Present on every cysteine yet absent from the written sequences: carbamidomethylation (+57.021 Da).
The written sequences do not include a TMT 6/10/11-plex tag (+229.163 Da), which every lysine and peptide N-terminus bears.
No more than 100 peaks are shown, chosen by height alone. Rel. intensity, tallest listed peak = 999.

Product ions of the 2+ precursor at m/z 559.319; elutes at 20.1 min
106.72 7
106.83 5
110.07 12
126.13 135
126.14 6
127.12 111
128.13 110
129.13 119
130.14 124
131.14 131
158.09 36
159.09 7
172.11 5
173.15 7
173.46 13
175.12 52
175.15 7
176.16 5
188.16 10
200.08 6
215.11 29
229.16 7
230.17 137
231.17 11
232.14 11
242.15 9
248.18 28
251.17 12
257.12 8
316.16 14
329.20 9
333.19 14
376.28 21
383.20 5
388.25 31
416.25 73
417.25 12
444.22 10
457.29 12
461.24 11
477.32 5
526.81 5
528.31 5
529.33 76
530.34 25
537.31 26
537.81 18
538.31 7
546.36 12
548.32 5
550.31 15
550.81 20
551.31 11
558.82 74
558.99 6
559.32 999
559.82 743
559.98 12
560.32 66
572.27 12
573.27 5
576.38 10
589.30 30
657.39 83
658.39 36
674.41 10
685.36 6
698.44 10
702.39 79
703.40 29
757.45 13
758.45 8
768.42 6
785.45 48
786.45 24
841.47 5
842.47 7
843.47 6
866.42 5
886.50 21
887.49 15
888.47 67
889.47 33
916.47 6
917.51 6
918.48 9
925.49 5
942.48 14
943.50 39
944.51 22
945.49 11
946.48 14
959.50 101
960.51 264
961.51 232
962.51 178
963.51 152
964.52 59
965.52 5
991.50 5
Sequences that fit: {"WIQQTGR": 0.99}
PTMs: only the fixed ones | Calculated monoisotopic mass: 1116.6243 Da | Backbone bonds with an ion: 6 of 6 | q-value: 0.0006 | Precursor neutral mass: 1116.623 Da | Residues the ladder does not order: none
Peak annotations: y1 175.12 | y2 232.14 | y3 333.19 | y4 461.24 | y5 589.30 | y6 702.39 | b1 416.25 | b2 529.33 | b3 657.39 | b4 785.45 | b5 886.50 | b6 943.50 | y1-NH3 158.09 | y2-NH3 215.11 | y3-NH3 316.16 | y4-NH3 444.22 | y5-NH3 572.27 | y6-NH3 685.36 | b4-NH3 768.42 | b6-H2O 925.49 | a1 388.25 | prec-H2O++ 550.31 | prec-NH3++ 550.81 | prec++ 559.32 | W immonium 159.09 | whole tag 230.17 | reporter ion 126.13 | reporter ion 127.12 | reporter ion 128.13 | reporter ion 129.13 | reporter ion 130.14 | reporter ion 131.14 | whole tag M+1 231.17 | b1 M+1 417.25 | b2 M+1 530.34 | prec-NH3++ M+1 551.31 | prec++ M+1 559.82 | prec++ M+2 560.32 | b3 M+1 658.39 | y6 M+1 703.40 | b4 M+1 786.45

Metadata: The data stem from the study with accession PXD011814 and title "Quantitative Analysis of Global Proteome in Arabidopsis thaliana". Sample from Arabidopsis thaliana. Recorded for this sample: material: seedling. enzyme=trypsin. Tandem mass spectra were obtained on Q Exactive by means of HCD fragmentation.